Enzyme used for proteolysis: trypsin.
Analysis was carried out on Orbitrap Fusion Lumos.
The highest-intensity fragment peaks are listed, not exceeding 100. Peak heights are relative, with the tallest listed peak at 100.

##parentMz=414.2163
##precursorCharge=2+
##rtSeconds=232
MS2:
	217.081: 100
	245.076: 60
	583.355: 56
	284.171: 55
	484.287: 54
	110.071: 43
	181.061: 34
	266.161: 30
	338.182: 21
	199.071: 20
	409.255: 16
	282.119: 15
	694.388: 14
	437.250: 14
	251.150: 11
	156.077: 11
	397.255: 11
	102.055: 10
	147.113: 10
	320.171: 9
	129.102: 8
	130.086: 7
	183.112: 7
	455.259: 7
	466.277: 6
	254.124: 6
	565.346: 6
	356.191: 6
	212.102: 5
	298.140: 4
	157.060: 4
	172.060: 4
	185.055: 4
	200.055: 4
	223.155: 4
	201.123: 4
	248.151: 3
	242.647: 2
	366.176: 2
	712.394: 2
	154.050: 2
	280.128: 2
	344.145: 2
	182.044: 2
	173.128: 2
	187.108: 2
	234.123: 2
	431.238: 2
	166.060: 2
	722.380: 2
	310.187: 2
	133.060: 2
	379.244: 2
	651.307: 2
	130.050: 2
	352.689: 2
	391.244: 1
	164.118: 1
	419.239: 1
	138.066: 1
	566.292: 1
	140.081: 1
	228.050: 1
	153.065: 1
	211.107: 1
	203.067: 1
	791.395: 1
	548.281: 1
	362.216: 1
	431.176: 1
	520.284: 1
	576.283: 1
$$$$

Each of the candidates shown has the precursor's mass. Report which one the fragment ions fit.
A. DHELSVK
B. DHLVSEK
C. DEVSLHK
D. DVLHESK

C

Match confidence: high, 99%
Explained peaks:
- 147.11: y1
- 284.17: y2
- 397.26: y3
- 484.29: y4
- 242.65: y4(2+)
- 583.36: y5
- 712.39: y6
- 245.08: b2
- 344.15: b3
- 431.18: b4
- 129.10: y1-18
- 130.09: y1-17
- 266.16: y2-18
- 379.24: y3-18
- 466.28: y4-18
- 565.35: y5-18
- 694.39: y6-18
- 217.08: a2
- 173.13: internal-SL-28
- 183.11: internal-SL-18
- 187.11: internal-VS
- 201.12: internal-SL
- 223.16: internal-LH-28
- 251.15: internal-LH
- 320.17: internal-SLH-18
- 338.18: internal-SLH
- 437.25: internal-VSLH
- 102.06: Imm-E
- 110.07: Imm-H